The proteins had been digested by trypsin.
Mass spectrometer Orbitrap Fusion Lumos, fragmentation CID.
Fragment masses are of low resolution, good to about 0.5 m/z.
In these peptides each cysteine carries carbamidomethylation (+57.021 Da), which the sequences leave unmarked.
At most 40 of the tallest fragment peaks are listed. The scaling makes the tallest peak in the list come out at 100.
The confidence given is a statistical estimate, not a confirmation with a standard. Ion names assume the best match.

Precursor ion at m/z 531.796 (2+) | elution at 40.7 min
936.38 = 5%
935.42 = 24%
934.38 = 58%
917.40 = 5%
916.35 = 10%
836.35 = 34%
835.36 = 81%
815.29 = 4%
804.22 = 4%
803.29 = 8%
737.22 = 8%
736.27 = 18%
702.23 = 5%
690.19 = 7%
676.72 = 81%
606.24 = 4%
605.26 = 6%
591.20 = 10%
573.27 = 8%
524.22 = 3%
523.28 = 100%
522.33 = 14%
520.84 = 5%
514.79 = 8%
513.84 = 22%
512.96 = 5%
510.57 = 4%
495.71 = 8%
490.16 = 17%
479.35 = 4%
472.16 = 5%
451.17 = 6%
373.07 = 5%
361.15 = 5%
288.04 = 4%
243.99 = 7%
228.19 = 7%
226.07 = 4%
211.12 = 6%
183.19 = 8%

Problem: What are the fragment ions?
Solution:
361.15 → y3 +ITK
490.16 → y4 +E
605.26 → y5 +D
736.27 → y6 +M
835.36 → y7 +V
934.38 → y8 +V
228.19 → b2 +KV
573.27 → b5 +VMD
702.23 → b6 +E
815.29 → b7 +I
916.35 → b8 +T
472.16 → y4-H2O
211.12 → b2-NH3
737.22 → y6 M+1
836.35 → y7 M+1
935.42 → y8 M+1

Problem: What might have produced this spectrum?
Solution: {"KVVMDEITK": "99%"}

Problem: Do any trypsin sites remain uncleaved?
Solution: 1; cleavage was missed after K1.